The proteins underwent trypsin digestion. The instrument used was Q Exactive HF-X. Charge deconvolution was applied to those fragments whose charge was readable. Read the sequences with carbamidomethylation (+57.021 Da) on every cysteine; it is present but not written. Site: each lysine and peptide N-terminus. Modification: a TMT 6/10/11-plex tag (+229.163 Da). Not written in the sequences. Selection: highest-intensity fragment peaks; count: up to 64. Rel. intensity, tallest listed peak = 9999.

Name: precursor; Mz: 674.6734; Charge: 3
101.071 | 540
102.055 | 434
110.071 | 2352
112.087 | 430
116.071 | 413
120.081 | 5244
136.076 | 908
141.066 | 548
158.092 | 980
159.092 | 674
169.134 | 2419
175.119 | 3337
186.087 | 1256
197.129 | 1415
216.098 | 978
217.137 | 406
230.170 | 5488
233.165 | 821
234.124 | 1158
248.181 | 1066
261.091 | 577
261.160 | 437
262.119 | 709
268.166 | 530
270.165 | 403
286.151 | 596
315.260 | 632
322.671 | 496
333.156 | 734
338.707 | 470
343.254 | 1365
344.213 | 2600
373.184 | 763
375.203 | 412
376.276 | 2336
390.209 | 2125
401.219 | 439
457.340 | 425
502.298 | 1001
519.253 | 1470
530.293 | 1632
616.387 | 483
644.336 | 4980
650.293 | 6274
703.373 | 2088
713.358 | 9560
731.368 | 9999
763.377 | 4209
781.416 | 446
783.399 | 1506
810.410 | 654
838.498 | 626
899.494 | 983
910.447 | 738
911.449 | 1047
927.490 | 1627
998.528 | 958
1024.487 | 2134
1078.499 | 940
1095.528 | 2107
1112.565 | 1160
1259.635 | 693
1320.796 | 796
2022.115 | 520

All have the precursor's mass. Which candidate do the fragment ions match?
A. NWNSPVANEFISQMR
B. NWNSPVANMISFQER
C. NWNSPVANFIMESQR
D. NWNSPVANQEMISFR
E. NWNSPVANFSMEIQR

Answer C: NWNSPVANFIMESQR.

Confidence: 99%
Marked peaks:
  101.07 imm. Q
  102.06 imm. E
  112.09 imm. R-NH3
  120.08 imm. F
  158.09 y(1)-NH3
  159.09 imm. W
  169.13 internal-PV-CO
  175.12 y(1)
  186.09 internal-AN
  197.13 internal-PV
  216.10 internal-SQ
  230.17 cleaved tag
  233.17 internal-FI-CO
  234.12 internal-NF-CO
  261.09 internal-ME
  261.16 internal-FI
  262.12 internal-NF
  268.17 internal-PVA
  286.15 y(2)-NH3
  333.16 internal-ANF
  344.21 b(1)
  373.18 y(3)-NH3
  375.20 internal-NFI
  390.21 y(3)
  502.30 a(2)
  519.25 y(4)
  530.29 b(2)
  644.34 b(3)
  650.29 y(5)
  703.37 a(4)
  713.36 b(4)-H2O
  731.37 b(4)
  763.38 y(6)
  810.41 b(5)-H2O
  899.49 a(6)
  910.45 y(7)
  927.49 b(6)
  998.53 b(7)
  1024.49 y(8)
  1078.50 y(9)-NH3
  1095.53 y(9)
  1112.57 b(8)
  1259.64 b(9)